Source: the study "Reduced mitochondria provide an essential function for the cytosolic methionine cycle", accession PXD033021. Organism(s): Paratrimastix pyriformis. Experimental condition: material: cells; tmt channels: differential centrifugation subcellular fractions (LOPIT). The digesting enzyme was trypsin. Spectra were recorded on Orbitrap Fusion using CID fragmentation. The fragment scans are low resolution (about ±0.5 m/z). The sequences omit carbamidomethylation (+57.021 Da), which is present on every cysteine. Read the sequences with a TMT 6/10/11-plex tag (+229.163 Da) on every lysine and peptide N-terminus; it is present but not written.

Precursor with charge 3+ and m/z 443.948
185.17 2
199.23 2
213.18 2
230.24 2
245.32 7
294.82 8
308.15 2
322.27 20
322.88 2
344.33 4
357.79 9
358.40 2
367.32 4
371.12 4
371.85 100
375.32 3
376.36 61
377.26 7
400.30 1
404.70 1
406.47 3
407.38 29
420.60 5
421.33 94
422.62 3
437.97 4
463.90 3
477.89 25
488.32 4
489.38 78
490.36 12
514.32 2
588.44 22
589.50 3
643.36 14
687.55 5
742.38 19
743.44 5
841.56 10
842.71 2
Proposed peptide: HFEVVLK (0.99)
Monoisotopic mass: 1328.8222 Da | Matched intensity: 86% | From protein: Eukaryotic translation initiation factor 2 subunit beta (PAPYR_1563, A0ABQ8URW9) | Position in protein: 158-164 | Taxon: Paratrimastix pyriformis | Observed mass: 1328.822 Da
Annotation: 376.36 is y1 +K | 489.38 is y2 +L | 245.32 is y2^2 | 588.44 is y3 +V | 294.82 is y3^2 | 687.55 is y4 +V | 344.33 is y4^2 | 367.32 is b1 +H | 514.32 is b2 +F | 643.36 is b3 +E | 322.27 is b3^2 | 742.38 is b4 +V | 371.85 is b4^2 | 841.56 is b5 +V | 421.33 is b5^2 | 477.89 is b6^2 +L | 377.26 is y1 iso1 | 490.36 is y2 iso1 | 589.50 is y3 iso1 | 743.44 is b4 iso1 | 842.71 is b5 iso1